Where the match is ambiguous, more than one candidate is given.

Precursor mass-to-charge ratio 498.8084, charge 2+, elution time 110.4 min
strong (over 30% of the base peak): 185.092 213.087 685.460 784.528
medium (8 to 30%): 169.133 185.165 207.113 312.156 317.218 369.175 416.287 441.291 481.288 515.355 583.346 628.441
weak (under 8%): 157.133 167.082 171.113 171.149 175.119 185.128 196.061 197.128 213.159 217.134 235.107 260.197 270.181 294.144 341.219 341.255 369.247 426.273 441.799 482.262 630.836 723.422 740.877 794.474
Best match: DPVGIVVGLK
Chance of being right: 99%
PTMs: none; Theoretical neutral mass: 995.6015 Da; Mass error: +0.7 ppm; Matched intensity: 78%; Bonds covered: 8 of 9; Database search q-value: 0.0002; Protein: Transcription termination/antitermination protein NusA (nusA, O66618); Position in protein: 223-232; Protein's organism: Aquifex aeolicus; Observed mass: 995.602 Da; Order not shown by the fragments: L9-K10
Ions assigned: internal PV-CO 169.133; internal GI 171.113; a2 185.092; internal IV-CO 185.165; internal PV 197.128; b2 213.087; internal IV 213.159; y2 260.197; internal VGI 270.181; b3-H2O 294.144; b3 312.156; y3 317.218; b4 369.175; internal VGIV 369.247; y4 416.287; y9 2+ 441.291; b5 482.262; y5 515.355; y6 628.441; y7 685.460; y8 784.528

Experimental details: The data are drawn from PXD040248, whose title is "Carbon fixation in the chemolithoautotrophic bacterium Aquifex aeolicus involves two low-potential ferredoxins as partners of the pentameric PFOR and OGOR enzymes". Biological source: Aquifex aeolicus. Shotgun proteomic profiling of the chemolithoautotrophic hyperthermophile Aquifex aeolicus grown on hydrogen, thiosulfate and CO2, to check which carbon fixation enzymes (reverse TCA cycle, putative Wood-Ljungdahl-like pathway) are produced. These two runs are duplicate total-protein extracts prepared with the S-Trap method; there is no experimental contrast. Sample details: strain: VF5; material: cells; medium: SME mineral medium with thiosulfate under H2/CO2; time: late exponential phase; extract: total protein extract (5% SDS), S-Trap digestion. Proteolysis was carried out with trypsin. Peptides were fragmented with HCD and the spectra were recorded on Q Exactive.